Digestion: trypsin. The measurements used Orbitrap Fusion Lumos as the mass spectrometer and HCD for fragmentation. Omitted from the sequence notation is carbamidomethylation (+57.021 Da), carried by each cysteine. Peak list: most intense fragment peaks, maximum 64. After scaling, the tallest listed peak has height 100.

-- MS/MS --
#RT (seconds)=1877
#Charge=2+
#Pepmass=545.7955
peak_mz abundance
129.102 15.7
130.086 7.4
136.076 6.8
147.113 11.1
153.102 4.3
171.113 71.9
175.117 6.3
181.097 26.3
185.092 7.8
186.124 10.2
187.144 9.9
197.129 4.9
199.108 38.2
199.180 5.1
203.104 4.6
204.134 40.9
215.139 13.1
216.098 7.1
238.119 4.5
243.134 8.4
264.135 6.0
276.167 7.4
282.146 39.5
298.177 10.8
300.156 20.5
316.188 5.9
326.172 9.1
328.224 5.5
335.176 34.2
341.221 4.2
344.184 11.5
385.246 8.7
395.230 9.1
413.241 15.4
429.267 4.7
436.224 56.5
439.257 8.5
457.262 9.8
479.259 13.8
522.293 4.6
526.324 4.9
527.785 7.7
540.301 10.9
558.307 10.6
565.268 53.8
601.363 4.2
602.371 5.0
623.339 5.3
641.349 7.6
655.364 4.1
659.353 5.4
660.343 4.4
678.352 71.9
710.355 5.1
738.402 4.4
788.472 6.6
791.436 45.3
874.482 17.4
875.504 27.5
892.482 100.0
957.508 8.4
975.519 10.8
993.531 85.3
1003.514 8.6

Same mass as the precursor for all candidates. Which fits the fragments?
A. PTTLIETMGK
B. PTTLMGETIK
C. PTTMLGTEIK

Candidate A. Matched b and y fragment ions: 14 for A, 8 for B and 6 for C.

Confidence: 99%
What each peak is: 129.102 -> y1-H2O, 130.086 -> y1-NH3, 147.113 -> y1, 171.113 -> a2, 181.097 -> b2-H2O, 185.092 -> int(TT-H2O), 186.124 -> y2-H2O, 187.144 -> int(TL-CO), 197.129 -> int(TL-H2O), 199.108 -> b2, 203.104 -> int(TT), 204.134 -> y2, 215.139 -> int(TL), 243.134 -> int(IE), 282.146 -> b3-H2O, 298.177 -> int(TTL-H2O), 300.156 -> b3, 316.188 -> int(TTL), 326.172 -> int(IET-H2O), 328.224 -> int(TLI), 335.176 -> y3, 344.184 -> int(IET), 385.246 -> a4, 395.230 -> b4-H2O, 413.241 -> b4, 436.224 -> y4, 526.324 -> b5, 565.268 -> y5, 655.364 -> b6, 660.343 -> y6-H2O, 678.352 -> y6, 738.402 -> b7-H2O, 791.436 -> y7, 892.482 -> y8, 975.519 -> y9-H2O, 993.531 -> y9